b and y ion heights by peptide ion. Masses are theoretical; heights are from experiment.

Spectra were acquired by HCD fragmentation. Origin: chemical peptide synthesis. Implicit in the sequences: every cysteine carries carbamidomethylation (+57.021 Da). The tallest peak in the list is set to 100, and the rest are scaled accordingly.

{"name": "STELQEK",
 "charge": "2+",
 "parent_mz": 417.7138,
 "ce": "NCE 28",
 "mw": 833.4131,
 "mzs": [147.11,189.09,276.16,318.13,374.20,404.21,517.30,646.34],
 "intensities": [22.5,33.3,16.9,3.8,9.1,8.1,37.0,100.0],
 "ann": ["y1","b2","y2","b3","y6²⁺","y3","y4","y5"]}

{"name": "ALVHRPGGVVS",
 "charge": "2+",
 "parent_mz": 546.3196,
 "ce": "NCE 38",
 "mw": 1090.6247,
 "mzs": [106.05,185.13,205.12,284.20,361.21,366.22,394.73,404.72,421.26,444.26,454.26,493.80,510.80,515.28,577.36,671.38,731.43,788.45,808.44,887.52,907.51,986.59,1020.59],
 "intensities": [15.5,95.1,32.3,5.2,1.6,1.7,47.2,28.9,9.4,47.6,11.6,9.3,3.5,16.9,25.9,43.1,1.0,29.5,100.0,53.0,59.5,3.3,2.7],
 "ann": ["y1","b2","y2","b3","y4","b7²⁺","b8²⁺","y8²⁺","b4","b9²⁺","y9²⁺","b10²⁺","y10²⁺","y6","b5","y7","b7","b8","y8","b9","y9","b10","y10"]}

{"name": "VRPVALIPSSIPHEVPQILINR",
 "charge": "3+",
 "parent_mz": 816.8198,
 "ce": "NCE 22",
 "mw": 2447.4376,
 "mzs": [175.12,256.18,510.81,567.36,636.42,658.38,684.41,714.92,748.93,749.50,798.47,850.48,853.53,952.59,967.56,1020.62,1024.11,1080.65,1081.64,1097.14,1133.70,1315.75],
 "intensities": [4.4,8.3,2.3,3.9,13.1,100.0,8.2,5.1,22.9,12.6,74.3,11.9,46.1,9.4,2.5,4.8,2.9,2.6,7.0,18.5,41.2,19.3],
 "ann": ["y1","b2","b10²⁺","b11²⁺","b6","y11²⁺","b13²⁺","y12²⁺","b14²⁺","b7","b15²⁺","y15²⁺","y7","y8","b18²⁺","b10","b19²⁺","b20²⁺","y9","y20²⁺","b11","y11"]}

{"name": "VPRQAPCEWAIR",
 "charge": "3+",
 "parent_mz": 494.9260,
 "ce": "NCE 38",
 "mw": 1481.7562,
 "mzs": [175.12,197.13,241.15,273.16,276.67,288.20,325.19,353.23,359.24,405.21,466.23,469.73,481.29,545.32,552.33,643.82,649.38,674.36,692.35,809.41,834.39,931.45,938.45,1002.48,1130.54],
 "intensities": [51.3,2.8,8.2,0.8,11.6,17.6,6.7,11.1,57.2,1.7,7.8,1.0,21.2,94.0,72.9,10.7,1.1,52.8,100.0,5.0,35.2,21.6,9.9,4.5,6.7],
 "ann": ["y1","b2","b4²⁺","y4²⁺","b5²⁺","y2","b6²⁺","b3","y3","b7²⁺","y7²⁺","b8²⁺","b4","y4","b5","y10²⁺","b6","y5","y11²⁺","b7","y6","y7","b8","y8","y9"]}